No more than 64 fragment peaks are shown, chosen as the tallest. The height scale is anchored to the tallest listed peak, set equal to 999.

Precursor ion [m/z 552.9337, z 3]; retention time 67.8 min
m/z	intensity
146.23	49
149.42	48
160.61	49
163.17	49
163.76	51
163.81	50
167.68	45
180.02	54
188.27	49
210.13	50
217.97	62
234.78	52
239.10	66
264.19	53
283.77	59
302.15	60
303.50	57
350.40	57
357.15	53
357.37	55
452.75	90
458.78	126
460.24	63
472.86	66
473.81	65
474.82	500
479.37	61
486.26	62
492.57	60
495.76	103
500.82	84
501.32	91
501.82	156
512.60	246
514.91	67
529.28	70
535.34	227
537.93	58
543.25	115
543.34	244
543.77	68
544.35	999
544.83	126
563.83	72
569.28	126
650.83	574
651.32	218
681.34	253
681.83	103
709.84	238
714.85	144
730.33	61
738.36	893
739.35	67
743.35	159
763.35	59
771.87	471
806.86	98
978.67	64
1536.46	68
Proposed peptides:
  GGGGQYFAKPRNQGGY 99%
Molecular formula: C73H105N23O22
Precursor mass error: -0.7 ppm
Share of listed intensity explained: 39%
Measured neutral mass: 1655.779 Da
Identified fragments: 239.10 y(2); 357.15 b(5); 460.24 y(8)^2; 495.76 y(9)^2; 514.91 y(14)^3; 569.28 y(10)^2; 650.83 y(11)^2; 681.34 b(13)^2; 709.84 b(14)^2; 714.85 y(12)^2; 738.36 b(15)^2; 743.35 y(13)^2; 763.35 y(14)-NH3^2; 771.87 y(14)^2

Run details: The sample was prepared from Homo sapiens. Conditions of this sample: material: peripheral blood mononuclear cells; clinical group: acute myeloid leukemia; extract: HLA-bound peptides (immunoprecipitation). The peptides were not produced by a protease digestion step. The experiment used CID for fragmentation.